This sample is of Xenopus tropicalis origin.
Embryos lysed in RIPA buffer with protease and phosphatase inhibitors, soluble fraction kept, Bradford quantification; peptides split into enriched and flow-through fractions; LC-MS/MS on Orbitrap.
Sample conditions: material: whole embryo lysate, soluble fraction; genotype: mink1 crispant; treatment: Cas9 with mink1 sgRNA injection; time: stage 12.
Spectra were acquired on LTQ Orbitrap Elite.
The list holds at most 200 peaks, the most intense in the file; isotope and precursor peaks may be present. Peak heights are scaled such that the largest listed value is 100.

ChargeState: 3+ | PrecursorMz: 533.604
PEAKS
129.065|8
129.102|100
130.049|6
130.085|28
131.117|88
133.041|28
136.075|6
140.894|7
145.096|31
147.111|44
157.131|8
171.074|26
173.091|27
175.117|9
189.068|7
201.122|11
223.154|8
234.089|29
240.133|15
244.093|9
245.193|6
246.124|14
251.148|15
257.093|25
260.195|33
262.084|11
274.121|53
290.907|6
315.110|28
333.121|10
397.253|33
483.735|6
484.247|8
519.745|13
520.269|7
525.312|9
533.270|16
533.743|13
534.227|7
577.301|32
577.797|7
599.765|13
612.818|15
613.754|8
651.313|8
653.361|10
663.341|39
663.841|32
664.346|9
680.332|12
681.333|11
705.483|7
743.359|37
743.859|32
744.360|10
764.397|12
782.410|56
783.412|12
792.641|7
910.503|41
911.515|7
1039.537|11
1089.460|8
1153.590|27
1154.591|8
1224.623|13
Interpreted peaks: 129.102 = y1-H2O, 130.085 = y1-NH3, 133.041 = immonium C(cam), 145.096 = int. TA-CO, 147.111 = y1, 173.091 = int. TA, 223.154 = int. HI-CO, 234.089 = int. C(cam)T-CO, 244.093 = int. NE, 246.124 = a2, 251.148 = int. HI, 260.195 = y2, 262.084 = int. C(cam)T, 274.121 = b2, 315.110 = int. C(cam)TA-H2O, 333.121 = int. C(cam)TA, 397.253 = y3, 520.269 = y8 2+, 525.312 = y4, 577.301 = y9 2+, 577.797 = y9 2+ M+1, 612.818 = y10 2+, 653.361 = y5, 663.341 = y11 2+, 663.841 = y11 2+ M+1, 664.346 = y11 2+ M+2, 743.359 = y12 2+, 743.859 = y12 2+ M+1, 744.360 = y12 2+ M+2, 764.397 = y6-H2O, 782.410 = y6, 783.412 = y6 M+1, 910.503 = y7, 911.515 = y7 M+1, 1039.537 = y8, 1153.590 = y9, 1154.591 = y9 M+1, 1224.623 = y10
Interpretation: IC(cam)TANEKEQQHIK (0.99)
Mods: carbamidomethylation on C2; Elemental formula: C66H111N21O23S; Theoretical neutral mass: 1597.7882 Da; Precursor neutral mass: 1597.790 Da; Order taken from the database: none